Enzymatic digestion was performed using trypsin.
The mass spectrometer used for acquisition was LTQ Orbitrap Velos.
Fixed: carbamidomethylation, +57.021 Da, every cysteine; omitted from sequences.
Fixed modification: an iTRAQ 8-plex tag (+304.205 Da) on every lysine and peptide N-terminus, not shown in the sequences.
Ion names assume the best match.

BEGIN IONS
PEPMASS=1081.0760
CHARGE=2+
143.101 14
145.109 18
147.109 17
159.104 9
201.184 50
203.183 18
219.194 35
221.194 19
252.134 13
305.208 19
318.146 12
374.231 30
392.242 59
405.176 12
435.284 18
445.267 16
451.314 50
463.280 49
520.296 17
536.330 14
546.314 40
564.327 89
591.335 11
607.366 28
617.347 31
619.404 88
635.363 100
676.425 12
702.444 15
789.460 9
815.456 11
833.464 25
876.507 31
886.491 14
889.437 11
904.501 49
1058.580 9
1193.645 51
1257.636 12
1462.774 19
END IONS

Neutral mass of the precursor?
First m/z − 1.00728, then × 2: 2160.137 Da.

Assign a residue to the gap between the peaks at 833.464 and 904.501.
Gap 71.037: alanine (A), residue mass 71.037.

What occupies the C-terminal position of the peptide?
Lysine, K.

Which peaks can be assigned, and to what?
451.31 (y1), 619.40 (y3), 1257.64 (y9), 392.24 (b1), 463.28 (b2), 564.33 (b3), 635.36 (b4), 833.46 (b6), 904.50 (b7), 1058.58 (b9), 702.44 (y4-CH4SO), 1193.65 (y9-CH4SO), 1462.77 (y12-CH4SO), 445.27 (b2-H2O), 546.31 (b3-H2O), 617.35 (b4-H2O), 815.46 (b6-H2O), 886.49 (b7-H2O), 435.28 (a2), 536.33 (a3), 607.37 (a4), 876.51 (a7), 318.15 (internal-PGY), 405.18 (internal-PGYS)

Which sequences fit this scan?
SATAPTAPGYSSM[+15.9949]PAK
How sure: fairly confident
Lower-ranked matches: SATAPTAP[+15.9949]GYSSMPAK, doubtful

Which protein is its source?
Uncharacterized protein (PHATRDRAFT_49957, B7GCF7), residues 86 to 101.

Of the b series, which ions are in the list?
b1, b2, b3, b4, b6, b7 and b9.

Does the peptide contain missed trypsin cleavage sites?
No missed cleavages.

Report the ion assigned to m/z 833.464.
m/z 833.464 is identified as b6, representing the first 6 residues (SATAPT), charge 1+.